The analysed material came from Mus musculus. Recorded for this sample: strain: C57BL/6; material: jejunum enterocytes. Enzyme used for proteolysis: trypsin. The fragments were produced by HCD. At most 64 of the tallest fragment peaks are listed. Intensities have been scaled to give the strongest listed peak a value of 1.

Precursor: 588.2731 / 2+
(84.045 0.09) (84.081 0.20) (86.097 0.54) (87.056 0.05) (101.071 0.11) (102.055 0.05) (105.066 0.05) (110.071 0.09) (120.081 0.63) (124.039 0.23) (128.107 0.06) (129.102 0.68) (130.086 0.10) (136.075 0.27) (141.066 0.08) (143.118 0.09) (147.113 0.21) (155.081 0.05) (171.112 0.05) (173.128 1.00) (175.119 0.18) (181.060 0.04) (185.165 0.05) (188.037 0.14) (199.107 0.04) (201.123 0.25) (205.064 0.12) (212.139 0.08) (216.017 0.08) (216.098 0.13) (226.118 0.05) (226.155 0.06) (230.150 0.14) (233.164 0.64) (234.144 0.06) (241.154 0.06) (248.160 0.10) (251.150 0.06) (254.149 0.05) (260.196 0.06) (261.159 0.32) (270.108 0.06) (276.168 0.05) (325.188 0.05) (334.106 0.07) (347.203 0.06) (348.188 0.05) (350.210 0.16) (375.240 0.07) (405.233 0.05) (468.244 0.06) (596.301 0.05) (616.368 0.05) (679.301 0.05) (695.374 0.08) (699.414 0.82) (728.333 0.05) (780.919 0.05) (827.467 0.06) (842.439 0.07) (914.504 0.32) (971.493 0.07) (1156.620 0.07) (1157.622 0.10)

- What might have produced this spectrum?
  - GM[Oxidation]EFVQSFSK, 99%

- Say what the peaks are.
  84.045 [immonium E-H2O], 84.081 [immonium K-NH3], 101.071 [immonium Q], 102.055 [immonium E], 120.081 [immonium F], 129.102 [y1-H2O], 130.086 [y1-NH3], 141.066 [b2-CH4SO], 147.113 [y1], 205.064 [b2], 234.144 [y2], 270.108 [b3-CH4SO], 334.106 [b3], 348.188 [y6 2+], 468.244 [y4], 596.301 [y5], 695.374 [y6], 842.439 [y7]

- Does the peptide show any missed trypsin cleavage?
  Missed cleavages: none.

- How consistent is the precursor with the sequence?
  Error -1.0 ppm vs. calculated m/z 588.2737.

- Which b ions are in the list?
  b2 and b3.

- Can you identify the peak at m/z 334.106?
  It is b3 at m/z 334.106: the first 3 residues (GME), charge 1+.